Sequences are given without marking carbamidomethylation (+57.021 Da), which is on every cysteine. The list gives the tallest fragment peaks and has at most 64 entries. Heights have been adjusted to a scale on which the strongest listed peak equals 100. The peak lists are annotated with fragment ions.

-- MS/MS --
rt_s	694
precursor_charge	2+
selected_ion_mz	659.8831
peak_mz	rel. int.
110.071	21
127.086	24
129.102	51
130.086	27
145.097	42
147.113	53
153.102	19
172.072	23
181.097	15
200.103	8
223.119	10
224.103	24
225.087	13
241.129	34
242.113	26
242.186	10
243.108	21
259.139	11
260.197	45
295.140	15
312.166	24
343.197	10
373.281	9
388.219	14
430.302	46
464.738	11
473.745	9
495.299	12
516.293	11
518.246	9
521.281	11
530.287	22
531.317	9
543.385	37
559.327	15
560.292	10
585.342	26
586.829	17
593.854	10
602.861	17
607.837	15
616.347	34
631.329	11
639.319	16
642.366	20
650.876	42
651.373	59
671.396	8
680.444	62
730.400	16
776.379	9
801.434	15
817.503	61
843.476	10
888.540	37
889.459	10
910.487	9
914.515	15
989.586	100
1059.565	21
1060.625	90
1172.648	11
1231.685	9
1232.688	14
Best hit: none found
Observed mass: 1317.752 Da

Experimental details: Species: Homo sapiens. Conditions of this sample: material: right atrium biopsy; clinical group: mitral valve regurgitation; fraction: 12. Proteolysis was carried out with trypsin. Tandem mass spectra were obtained on Q Exactive by means of HCD fragmentation.